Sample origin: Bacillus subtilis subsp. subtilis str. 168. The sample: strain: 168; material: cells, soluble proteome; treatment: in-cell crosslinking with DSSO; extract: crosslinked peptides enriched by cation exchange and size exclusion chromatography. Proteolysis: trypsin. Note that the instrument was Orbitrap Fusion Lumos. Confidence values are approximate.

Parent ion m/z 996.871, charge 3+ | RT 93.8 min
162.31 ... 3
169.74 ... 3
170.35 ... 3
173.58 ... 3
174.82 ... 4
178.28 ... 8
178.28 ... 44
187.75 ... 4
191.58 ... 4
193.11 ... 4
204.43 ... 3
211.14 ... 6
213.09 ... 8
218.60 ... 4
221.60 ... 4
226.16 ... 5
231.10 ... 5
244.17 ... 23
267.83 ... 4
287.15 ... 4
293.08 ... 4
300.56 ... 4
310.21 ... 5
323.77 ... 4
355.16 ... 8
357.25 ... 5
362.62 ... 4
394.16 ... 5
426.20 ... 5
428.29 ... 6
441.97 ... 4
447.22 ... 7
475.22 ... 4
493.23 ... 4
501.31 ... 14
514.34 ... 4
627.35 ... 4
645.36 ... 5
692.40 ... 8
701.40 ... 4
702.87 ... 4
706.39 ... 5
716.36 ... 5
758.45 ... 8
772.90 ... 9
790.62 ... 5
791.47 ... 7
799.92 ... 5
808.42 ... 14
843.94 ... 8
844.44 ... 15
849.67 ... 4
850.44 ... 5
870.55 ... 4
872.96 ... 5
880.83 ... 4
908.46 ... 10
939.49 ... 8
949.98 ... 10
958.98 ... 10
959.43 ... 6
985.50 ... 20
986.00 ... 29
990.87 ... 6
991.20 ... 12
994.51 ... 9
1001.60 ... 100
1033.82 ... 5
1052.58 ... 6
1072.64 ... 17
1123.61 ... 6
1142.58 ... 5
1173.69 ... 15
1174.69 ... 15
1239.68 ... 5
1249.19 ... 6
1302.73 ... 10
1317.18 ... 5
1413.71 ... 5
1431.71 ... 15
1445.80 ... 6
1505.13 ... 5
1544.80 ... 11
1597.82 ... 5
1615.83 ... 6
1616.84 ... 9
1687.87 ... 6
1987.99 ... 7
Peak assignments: 1001.60 is y9, 986.00 is b18-H2O^2+i, 244.17 is y2, 985.50 is b18-H2O^2, 1072.64 is y10, 1174.69 is y11+i, 1431.71 is b12, 844.44 is b15^2+i, 1173.69 is y11, 501.31 is y9^2, 808.42 is b14^2, 991.20 is prec-NH3^3, 1544.80 is b13, 949.98 is b17-H2O^2, 908.46 is b16^2, 1302.73 is y12, 958.98 is b17^2, 1616.84 is b14+i, 994.51 is b18^2, 772.90 is b13^2, 843.94 is b15^2, 213.09 is b2-H2O, 692.40 is y6, 791.47 is y7, 1987.99 is b18, 1615.83 is b14, 990.87 is prec-H2O^3, 428.29 is y4, 211.14 is internal PL, 1239.68 is y23-H2O^2, 716.36 is b12^2, 645.36 is internal PLVYTA, 1597.82 is b14-H2O, 226.16 is y2-H2O, 231.10 is b2, 310.21 is internal PLV, 1413.71 is b12-H2O, 394.16 is b3, 357.25 is y3, 475.22 is b4-H2O, 493.23 is b4
Sequences that fit:
1) ETYVFELDLHALLAAETAPLVYTAIPK | near certain, 99%
Mods: none | Theoretical neutral mass: 2987.5896 Da | Backbone bonds with an ion: 15 of 26 | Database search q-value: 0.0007 | Organism: Bacillus subtilis